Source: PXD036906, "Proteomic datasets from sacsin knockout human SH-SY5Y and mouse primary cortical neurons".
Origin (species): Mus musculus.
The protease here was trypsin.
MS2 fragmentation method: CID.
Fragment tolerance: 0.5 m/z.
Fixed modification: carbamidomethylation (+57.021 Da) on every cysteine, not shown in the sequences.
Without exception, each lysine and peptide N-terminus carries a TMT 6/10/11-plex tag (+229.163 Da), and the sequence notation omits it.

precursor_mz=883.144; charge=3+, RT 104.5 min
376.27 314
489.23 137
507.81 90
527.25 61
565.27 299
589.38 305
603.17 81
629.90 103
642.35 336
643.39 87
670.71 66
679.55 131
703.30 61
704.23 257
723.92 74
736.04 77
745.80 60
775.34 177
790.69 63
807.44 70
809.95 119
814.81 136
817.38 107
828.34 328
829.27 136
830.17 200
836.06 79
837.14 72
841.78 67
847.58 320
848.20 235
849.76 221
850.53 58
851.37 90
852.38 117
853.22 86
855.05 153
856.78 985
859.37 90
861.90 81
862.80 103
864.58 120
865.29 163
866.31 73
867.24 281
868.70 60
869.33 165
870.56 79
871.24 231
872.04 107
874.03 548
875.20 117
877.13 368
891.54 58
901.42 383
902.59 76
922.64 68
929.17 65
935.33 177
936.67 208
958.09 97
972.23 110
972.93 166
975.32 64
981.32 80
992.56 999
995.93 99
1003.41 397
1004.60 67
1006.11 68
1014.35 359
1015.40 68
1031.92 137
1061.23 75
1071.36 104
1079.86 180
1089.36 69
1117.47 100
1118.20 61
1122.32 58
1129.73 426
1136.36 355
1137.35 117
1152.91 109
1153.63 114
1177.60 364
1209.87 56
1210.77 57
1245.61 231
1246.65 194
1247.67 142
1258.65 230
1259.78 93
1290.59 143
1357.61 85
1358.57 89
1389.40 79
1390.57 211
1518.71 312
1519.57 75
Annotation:
376.27: y(1)
489.23: y(2)
775.34: y(5)
992.56: y(7)
1129.73: y(8)
565.27: y(8)++
1258.65: y(9)
629.90: y(9)++
1357.61: y(10)
679.55: y(10)++
736.04: y(11)++
817.38: y(12)++
874.03: y(13)++
1003.41: y(16)++
1061.23: y(17)++
1117.47: y(18)++
1152.91: y(19)++
527.25: b(3)
642.35: b(4)
901.42: b(7)
1177.60: b(9)
589.38: b(9)++
1290.59: b(10)
1518.71: b(12)
828.34: b(13)++
856.78: b(14)++
972.93: b(16)++
1079.86: b(18)++
1136.36: b(19)++
922.64: y(14)-H2O++
877.13: parent-H2O+++
643.39: b(4) isotope
902.59: b(7) isotope
1259.78: y(9) isotope
1358.57: y(10) isotope
1519.57: b(12) isotope
Putative IDs: {"LAIDGSDIYIVEHGCATNIK": "99%"}
Mods: only the fixed ones
Calculated mass: 2646.4093 Da
Bonds covered: 16 of 19
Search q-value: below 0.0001
Protein: Bridge-like lipid transfer protein family member 1 (Bltp1, A2AAE1)
Protein positions: 995-1014
Protein's organism: Mus musculus
Order not shown by the fragments: G5-D7, T17-N18